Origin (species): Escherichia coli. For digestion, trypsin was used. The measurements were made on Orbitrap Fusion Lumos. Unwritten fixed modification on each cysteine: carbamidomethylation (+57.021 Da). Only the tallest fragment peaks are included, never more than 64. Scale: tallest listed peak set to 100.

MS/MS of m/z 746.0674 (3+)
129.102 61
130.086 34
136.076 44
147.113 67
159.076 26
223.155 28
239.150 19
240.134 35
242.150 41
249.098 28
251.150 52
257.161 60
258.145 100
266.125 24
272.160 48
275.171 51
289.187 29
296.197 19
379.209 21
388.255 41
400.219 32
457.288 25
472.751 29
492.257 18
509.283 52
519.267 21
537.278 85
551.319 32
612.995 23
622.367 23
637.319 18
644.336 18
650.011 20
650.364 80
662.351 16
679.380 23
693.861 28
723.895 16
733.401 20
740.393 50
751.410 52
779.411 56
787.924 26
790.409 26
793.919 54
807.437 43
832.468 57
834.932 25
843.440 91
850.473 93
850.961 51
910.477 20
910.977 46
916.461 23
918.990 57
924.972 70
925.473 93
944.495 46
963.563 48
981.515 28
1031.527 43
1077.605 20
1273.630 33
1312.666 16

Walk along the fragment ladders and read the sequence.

Precursor m/z 746.0674, charge 3+, neutral mass 2235.180 Da.

The y series goes from the C-terminus, and its starting value is water plus a proton (19.018):
y1 147.113: +128.095 = K
y2 275.171: +128.058 = Q
y3 388.255: +113.084 = L/I
y4 551.319: +163.064 = Y
y5 679.380: +128.061 = Q
y6 807.437: +128.057 = Q
y7 944.495: +137.058 = H
y8 1031.527: +87.032 = S
y10 1273.630: +242.103 = perhaps N + Q (order unknown)
Last y ion to whole peptide (MH+): 962.56 = a gap that this step does not resolve

b ladder (N-terminus first), start = proton (1.007):
b2 159.076: +158.069 = perhaps A + S, or G + T (order unknown)
b3 272.160: +113.084 = L/I
b4 400.219: +128.059 = Q
b5 537.278: +137.059 = H
b6 650.364: +113.086 = L/I
b7 751.410: +101.046 = T
b8 850.473: +99.063 = V
b9 963.563: +113.090 = L/I
b10 1077.605: +114.042 = N

The complement of y 1031.527 lies 128.06 from b 1077.605: Q

Result: (158.069 Da)LQHLTVLNQSHQQYLQK, incomplete where a mass is shown. L stands for leucine or isoleucine, which have the same mass.

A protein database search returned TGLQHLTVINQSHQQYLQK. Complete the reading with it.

TG accounts for the 158.069 gap (calc. 158.069).
Its calculated mass is 2235.176 Da, and the precursor gives 2235.180.

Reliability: 0.99
Explained peaks:
147.113,y1
275.171,y2
388.255,y3
551.319,y4
679.380,y5
807.437,y6
944.495,y7
472.751,y7^2
1031.527,y8
1273.630,y10
637.319,y10^2
693.861,y11^2
793.919,y13^2
918.990,y15^2
159.076,b2
272.160,b3
400.219,b4
537.278,b5
650.364,b6
751.410,b7
850.473,b8
963.563,b9
1077.605,b10
779.411,b14^2
843.440,b15^2
924.972,b16^2
981.515,b17^2
129.102,y1-H2O
130.086,y1-NH3
257.161,y2-H2O
258.145,y2-NH3
662.351,y5-NH3
790.409,y6-NH3
910.477,y15-NH3^2
519.267,b5-H2O
733.401,b7-H2O
832.468,b8-H2O
834.932,b15-NH3^2
916.461,b16-NH3^2
509.283,a5
622.367,a6
740.393,parent-NH3^3
223.155,internal HL-CO
242.150,internal LQ
251.150,internal HL
266.125,internal QH
379.209,internal LQH
136.076,imm. Y
925.473,b16^2 13C